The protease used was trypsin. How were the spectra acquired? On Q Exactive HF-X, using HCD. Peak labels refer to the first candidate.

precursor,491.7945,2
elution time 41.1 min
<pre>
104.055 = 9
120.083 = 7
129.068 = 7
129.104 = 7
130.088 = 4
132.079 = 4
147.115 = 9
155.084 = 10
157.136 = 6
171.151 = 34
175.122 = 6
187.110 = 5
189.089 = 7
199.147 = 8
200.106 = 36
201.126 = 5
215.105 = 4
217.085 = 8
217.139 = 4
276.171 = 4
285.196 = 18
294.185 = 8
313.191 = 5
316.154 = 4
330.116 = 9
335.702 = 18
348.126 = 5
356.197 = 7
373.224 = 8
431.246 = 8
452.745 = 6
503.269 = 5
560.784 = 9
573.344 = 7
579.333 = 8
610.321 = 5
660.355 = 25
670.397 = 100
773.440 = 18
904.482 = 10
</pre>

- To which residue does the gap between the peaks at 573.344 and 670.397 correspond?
  The two peaks differ by 97.053; this matches proline (P), residue mass 97.053.

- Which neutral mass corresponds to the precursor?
  The expression (m/z − 1.00728) × 2 evaluates to 981.574 Da.

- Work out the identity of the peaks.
  b2 129.07; y1 175.12; b3 200.11; internal SI 201.13; y2 276.17; a4 285.20; b4 313.19; y6^2 335.70; y3-NH3 356.20; y3 373.22; y5 573.34; y6 670.40

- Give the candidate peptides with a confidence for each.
  AGAIPSIPTR [firm, 99%]

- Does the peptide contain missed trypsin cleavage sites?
  Missed sites: 0.